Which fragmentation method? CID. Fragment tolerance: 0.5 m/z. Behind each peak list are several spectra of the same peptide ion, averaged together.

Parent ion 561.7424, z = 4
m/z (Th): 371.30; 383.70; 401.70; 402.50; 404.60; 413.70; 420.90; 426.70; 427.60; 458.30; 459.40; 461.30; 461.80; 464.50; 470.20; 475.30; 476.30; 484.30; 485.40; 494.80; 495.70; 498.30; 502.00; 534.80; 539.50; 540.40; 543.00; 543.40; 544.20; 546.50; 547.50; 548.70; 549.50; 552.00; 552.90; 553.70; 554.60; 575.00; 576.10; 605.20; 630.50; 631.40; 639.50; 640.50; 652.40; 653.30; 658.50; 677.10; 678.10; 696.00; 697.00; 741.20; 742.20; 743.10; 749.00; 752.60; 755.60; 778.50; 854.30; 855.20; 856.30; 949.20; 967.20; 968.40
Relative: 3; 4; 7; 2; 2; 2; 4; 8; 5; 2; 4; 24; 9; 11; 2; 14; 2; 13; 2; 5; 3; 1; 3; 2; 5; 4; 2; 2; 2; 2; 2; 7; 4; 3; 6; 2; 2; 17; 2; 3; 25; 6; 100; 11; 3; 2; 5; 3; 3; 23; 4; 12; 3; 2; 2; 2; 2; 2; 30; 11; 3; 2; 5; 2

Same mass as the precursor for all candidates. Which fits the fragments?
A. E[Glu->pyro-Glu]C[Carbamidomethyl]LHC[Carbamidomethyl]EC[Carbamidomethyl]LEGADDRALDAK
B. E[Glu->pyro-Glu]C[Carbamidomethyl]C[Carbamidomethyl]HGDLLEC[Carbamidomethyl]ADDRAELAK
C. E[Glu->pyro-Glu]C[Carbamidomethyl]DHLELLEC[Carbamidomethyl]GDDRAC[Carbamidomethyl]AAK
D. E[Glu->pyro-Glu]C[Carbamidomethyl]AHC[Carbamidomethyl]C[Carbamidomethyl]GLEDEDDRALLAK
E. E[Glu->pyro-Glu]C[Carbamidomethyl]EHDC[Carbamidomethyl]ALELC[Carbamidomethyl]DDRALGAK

E[Glu->pyro-Glu]C[Carbamidomethyl]C[Carbamidomethyl]HGDLLEC[Carbamidomethyl]ADDRAELAK, choice B.

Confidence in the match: very strong
Peak assignments:
| m/z | ion |
|---|---|
| 639.50 | y(11)++ |
| 854.30 | b(7) |
| 630.50 | y(11)-H2O++ |
| 696.00 | y(12)++ |
| 575.00 | y(10)++ |
| 484.30 | b(8)++ |
| 741.20 | b(6) |
| 855.20 | b(7) iso1 |
| 464.50 | y(12)+++ |
| 426.70 | y(11)+++ |
| 494.80 | y(9)++ |
| 742.20 | b(6) iso1 |